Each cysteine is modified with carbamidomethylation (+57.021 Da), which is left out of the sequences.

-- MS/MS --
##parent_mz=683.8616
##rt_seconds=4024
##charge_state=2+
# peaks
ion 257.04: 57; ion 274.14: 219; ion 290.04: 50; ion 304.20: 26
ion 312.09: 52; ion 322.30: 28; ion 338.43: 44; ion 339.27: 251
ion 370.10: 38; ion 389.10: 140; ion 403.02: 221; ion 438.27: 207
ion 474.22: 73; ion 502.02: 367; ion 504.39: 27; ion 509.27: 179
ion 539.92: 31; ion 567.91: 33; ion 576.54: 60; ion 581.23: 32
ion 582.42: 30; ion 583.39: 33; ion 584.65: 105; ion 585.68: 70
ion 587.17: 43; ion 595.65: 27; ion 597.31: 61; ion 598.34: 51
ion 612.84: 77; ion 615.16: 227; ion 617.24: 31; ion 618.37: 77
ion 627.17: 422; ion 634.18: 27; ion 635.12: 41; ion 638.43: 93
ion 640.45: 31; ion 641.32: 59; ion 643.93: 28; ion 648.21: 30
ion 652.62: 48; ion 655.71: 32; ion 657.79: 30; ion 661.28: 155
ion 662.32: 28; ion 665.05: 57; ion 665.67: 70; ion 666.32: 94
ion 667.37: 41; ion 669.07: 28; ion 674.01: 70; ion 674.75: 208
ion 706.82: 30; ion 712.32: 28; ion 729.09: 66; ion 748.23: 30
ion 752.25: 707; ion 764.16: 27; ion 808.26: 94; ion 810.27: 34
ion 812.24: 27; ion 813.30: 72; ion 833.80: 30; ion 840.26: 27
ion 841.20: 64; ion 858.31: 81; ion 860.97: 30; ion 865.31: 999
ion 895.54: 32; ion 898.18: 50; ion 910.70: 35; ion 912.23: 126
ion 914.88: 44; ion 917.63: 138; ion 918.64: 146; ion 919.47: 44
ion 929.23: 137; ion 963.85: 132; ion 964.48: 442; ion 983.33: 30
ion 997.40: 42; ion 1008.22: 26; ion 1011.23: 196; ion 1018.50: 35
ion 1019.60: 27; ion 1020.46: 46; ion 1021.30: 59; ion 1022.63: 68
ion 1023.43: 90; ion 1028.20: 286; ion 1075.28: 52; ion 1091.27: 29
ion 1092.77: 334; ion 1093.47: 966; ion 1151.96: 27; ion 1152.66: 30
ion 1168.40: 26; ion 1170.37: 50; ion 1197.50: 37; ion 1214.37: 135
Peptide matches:
1) ICEVINEAVWK[+6.0201]	0.99
Mass error: +2.1 ppm
Matched intensity: 62%
Backbone bonds with an ion: 10 of 10
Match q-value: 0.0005
Taxon: Mus musculus
Stretches of unproven order: none
Fragment assignments: {"274.14": "b2", "339.27": "y2", "403.02": "b3", "438.27": "y3", "502.02": "b4", "509.27": "y4", "615.16": "b5", "627.17": "y10^2", "638.43": "y5", "674.75": "precursor-H2O^2", "729.09": "b6", "752.25": "y6", "840.26": "b7-H2O", "841.20": "b7-NH3", "858.31": "b7", "865.31": "y7", "912.23": "b8-NH3", "929.23": "b8", "964.48": "y8", "1011.23": "b9-NH3", "1028.20": "b9", "1093.47": "y9", "1197.50": "b10-NH3", "1214.37": "b10"}

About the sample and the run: Sample source (organism): Mus musculus. Sample conditions: strain: TtT/GF; material: cultured cells; silac mix: vehicle (light) and TGFβ (heavy); fraction: fraction 4. Digestion enzyme: trypsin. Measurements were performed with LTQ Orbitrap as the instrument. Low-resolution MS/MS; allow 0.5 m/z on fragment masses.